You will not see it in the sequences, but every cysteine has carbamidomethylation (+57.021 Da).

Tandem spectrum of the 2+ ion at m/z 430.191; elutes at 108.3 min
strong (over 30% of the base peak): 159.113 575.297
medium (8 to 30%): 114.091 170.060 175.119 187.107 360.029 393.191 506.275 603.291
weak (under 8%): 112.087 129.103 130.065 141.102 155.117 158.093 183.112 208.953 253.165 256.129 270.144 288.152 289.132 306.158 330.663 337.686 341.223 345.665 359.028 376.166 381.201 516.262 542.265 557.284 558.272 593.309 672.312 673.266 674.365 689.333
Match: SVS(+79.97)LSMR [very strong]
Chemical formula: C31H59N10O14PS
Matched intensity: 72%
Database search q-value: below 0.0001
Species: Homo sapiens
Measured neutral mass: 858.367 Da
Order not fixed by the main ion series: S1-V2
Peak annotations:
imm R-NH3: 112.087
y1-NH3: 158.093
a2: 159.113
y1: 175.119
b2: 187.107
b3-H3PO4: 256.129
y5-H3PO4++: 288.152
y2-NH3: 289.132
y2: 306.158
y6-H3PO4++: 337.686
y3-NH3: 376.166
precursor-H3PO4++: 381.201
y3: 393.191
y4: 506.275
y5-H3PO4: 575.297
y5: 673.266
y6-H3PO4: 674.365

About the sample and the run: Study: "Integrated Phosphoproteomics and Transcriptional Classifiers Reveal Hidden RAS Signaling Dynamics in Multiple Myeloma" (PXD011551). Species of origin: Homo sapiens. Recorded for this sample: health: multiple myeloma; strain: AMO-1; extract: phosphopeptide enrichment (Fe3+-IMAC). The proteins were cleaved with trypsin. MS/MS on Q Exactive Plus, fragmentation by HCD.